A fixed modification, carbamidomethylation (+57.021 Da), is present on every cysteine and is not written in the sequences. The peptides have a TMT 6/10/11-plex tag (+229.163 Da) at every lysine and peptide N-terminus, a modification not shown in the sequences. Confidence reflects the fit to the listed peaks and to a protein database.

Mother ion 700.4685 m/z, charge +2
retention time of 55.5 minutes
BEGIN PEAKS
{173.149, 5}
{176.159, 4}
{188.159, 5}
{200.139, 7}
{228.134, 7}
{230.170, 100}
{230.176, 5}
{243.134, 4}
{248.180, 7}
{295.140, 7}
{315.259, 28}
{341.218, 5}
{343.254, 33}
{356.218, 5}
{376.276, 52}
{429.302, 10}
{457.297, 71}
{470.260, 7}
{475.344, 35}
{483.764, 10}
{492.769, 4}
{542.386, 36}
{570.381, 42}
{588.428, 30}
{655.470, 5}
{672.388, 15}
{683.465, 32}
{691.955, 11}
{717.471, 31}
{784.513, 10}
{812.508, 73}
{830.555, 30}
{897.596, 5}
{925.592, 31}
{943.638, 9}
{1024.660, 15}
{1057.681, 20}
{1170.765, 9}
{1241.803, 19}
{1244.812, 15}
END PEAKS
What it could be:
  LNILEIVK: 99%
Chemical formula: C60[13C]8H120N12[15N]2O16
Calculated mass: 1398.9216 Da
Precursor mass error: +0.6 ppm
Bonds covered: 7 of 7
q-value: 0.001
Organism: Rattus norvegicus
Precursor neutral mass: 1398.922 Da
Order not fixed by the main ion series: none
Peak labels: 200.14 int. NI-CO; 228.13 int. NI; 230.17 cleaved tag; 243.13 int. LE; 315.26 a1; 341.22 int. NIL; 343.25 b1; 356.22 int. ILE; 376.28 y1; 429.30 a2; 457.30 b2; 470.26 int. NILE; 475.34 y2; 542.39 a3; 570.38 b3; 588.43 y3; 655.47 a4; 683.47 b4; 691.96 prec-NH3++; 717.47 y4; 784.51 a5; 812.51 b5; 830.56 y5; 897.60 a6; 925.59 b6; 943.64 y6; 1024.66 b7; 1057.68 y7

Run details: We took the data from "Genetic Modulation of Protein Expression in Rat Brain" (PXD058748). Origin (species): Rattus norvegicus. Experimental condition: material: whole brain. Digest: trypsin. The spectra come from Orbitrap Fusion, and fragmentation was by HCD.